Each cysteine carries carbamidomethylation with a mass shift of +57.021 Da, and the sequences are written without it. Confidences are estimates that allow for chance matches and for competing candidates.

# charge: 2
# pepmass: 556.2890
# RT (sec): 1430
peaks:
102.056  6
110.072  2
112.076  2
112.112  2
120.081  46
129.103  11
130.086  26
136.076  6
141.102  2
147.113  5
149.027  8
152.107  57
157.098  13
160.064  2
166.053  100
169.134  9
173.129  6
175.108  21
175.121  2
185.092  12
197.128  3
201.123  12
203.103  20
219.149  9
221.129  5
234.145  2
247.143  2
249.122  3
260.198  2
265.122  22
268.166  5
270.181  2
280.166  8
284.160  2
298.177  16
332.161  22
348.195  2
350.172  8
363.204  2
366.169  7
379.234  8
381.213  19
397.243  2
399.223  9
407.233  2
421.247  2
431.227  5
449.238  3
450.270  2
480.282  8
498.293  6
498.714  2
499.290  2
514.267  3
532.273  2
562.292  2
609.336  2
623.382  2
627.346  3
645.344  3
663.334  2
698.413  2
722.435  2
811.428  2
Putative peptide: TTFVTK(cr)TVM(ox) (99%)
Calculated monoisotopic mass: 1110.5631 Da | Precursor error: +0.3 ppm | Intensity explained: 65% | Protein: Large ribosomal subunit protein uL16 (rplP, P0ADY9) | Species: Escherichia coli | Precursor neutral mass: 1110.563 Da | Residues whose order the peaks leave open: none
Peak labels:
- y1-CH4SO, 102.056
- F immonium, 120.081
- y1, 166.053
- a2, 175.108
- b2-H2O, 185.092
- y2-CH4SO, 201.123
- b2, 203.103
- internal FV-CO, 219.149
- internal TF-CO, 221.129
- internal FV, 247.143
- internal TF, 249.122
- y2, 265.122
- internal TK(cr)-CO, 270.181
- internal TK(cr)-H2O, 280.166
- internal TK(cr), 298.177
- b3-H2O, 332.161
- internal TFV, 348.195
- b3, 350.172
- y3, 366.169
- internal VTK(cr)-H2O, 379.234
- internal TK(cr)T-H2O, 381.213
- internal VTK(cr), 397.243
- internal TK(cr)T, 399.223
- a4, 421.247
- b4-H2O, 431.227
- b4, 449.238
- y4-CH4SO, 498.293
- b5-H2O, 532.273
- y4, 562.292
- y5, 663.334
- y6-CH4SO, 698.413

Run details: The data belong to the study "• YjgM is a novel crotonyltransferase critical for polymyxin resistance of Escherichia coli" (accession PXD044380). Source organism: Escherichia coli. Protein cleavage by trypsin. Spectra were acquired by HCD fragmentation; the instrument was Q Exactive.